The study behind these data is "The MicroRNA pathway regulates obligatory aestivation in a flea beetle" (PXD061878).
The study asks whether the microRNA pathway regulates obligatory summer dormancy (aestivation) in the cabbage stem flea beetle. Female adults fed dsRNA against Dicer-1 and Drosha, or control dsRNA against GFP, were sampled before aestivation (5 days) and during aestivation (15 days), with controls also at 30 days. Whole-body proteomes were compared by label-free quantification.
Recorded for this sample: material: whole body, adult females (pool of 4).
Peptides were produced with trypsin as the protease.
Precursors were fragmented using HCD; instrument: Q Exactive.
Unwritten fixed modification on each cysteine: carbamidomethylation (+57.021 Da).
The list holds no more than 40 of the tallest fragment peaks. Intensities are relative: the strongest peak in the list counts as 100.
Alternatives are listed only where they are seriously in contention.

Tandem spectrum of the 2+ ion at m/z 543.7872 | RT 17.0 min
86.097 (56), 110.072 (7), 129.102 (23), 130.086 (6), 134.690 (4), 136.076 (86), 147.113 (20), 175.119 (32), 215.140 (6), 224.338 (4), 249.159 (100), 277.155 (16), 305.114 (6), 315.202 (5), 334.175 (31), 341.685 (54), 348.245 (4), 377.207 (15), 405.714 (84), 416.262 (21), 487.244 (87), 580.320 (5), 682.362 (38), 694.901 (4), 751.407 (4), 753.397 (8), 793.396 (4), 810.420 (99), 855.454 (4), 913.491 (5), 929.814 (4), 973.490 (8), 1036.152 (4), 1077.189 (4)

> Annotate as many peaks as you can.
175.119 = y1; 416.262 = y3; 682.362 = y5; 341.685 = y5²⁺; 753.397 = y6; 377.207 = y6²⁺; 810.420 = y7; 405.714 = y7²⁺; 973.490 = y8; 487.244 = y8²⁺; 277.155 = b2; 334.175 = b3; 793.396 = y7-NH3; 249.159 = a2; 86.097 = immonium L/I; 110.072 = immonium H; 136.076 = immonium Y

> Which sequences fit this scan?
LYGAHEIQR (99%)

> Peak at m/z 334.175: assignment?
You are looking at b3 at m/z 334.175, which corresponds to the first 3 residues (LYG), charge 1+.